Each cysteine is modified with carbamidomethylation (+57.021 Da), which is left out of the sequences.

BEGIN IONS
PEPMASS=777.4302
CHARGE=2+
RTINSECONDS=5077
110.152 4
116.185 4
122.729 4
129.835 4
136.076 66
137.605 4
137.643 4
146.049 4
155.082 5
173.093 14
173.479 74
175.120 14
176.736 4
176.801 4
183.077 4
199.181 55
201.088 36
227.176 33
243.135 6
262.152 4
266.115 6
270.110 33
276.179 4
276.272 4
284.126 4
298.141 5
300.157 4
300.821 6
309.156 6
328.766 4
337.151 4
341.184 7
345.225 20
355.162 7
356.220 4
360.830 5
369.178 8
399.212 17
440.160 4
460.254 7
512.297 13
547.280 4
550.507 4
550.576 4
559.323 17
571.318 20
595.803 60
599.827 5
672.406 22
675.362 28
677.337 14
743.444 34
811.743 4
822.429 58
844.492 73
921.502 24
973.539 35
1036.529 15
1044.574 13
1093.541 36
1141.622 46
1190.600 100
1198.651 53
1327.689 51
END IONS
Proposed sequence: ILEGPAETAIVDAVR
How sure: confident
Other contenders: nothing close
Mods: none; Molecular formula: C68H116N18O23; Theoretical neutral mass: 1552.8461 Da; Share of listed intensity explained: 48%; Cleavages seen: 12 of 14; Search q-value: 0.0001; Taxon: Nitratidesulfovibrio vulgaris; Measured neutral mass: 1552.846 Da
Peak annotations: 175.12 -> y1 | 345.23 -> y3 | 460.25 -> y4 | 559.32 -> y5 | 672.41 -> y6 | 743.44 -> y7 | 844.49 -> y8 | 973.54 -> y9 | 1044.57 -> y10 | 1141.62 -> y11 | 571.32 -> y11++ | 1198.65 -> y12 | 599.83 -> y12++ | 1327.69 -> y13 | 227.18 -> b2 | 356.22 -> b3 | 199.18 -> a2 | 155.08 -> int(GP) | 173.09 -> int(TA) | 183.08 -> int(AE-H2O) | 201.09 -> int(AE) | 243.14 -> int(LE) | 266.12 -> int(EGP-H2O) | 284.13 -> int(EGP) | 298.14 -> int(PAE) | 300.16 -> int(LEG) | 355.16 -> int(EGPA)

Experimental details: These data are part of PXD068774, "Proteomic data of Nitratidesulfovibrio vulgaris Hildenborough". In terms of species, the sample is from Nitratidesulfovibrio vulgaris str. Hildenborough. The study examines how the sulfonamide antibiotic sulfamethoxazole (SMX) affects the physiology and proteome of the sulfate-reducing bacterium Nitratidesulfovibrio vulgaris Hildenborough, which transforms SMX anaerobically. Triplicate cultures grown on hydrogen plus acetate with sulfate, with or without 100 µM SMX, and SMX cultures grown with lactate and sulfate were harvested in stationary phase for label-free shotgun proteomics. Recorded for this sample: strain: Hildenborough DSM 644; material: whole cell pellet; treatment: no sulfamethoxazole; dose: 0 µM; medium: hydrogen, acetate, sulfate; time: day 31, late stationary phase; extract: tryptic digest of crude extract. Peptides were generated by digestion with trypsin. Tandem mass spectra were obtained on Orbitrap Fusion by means of HCD fragmentation.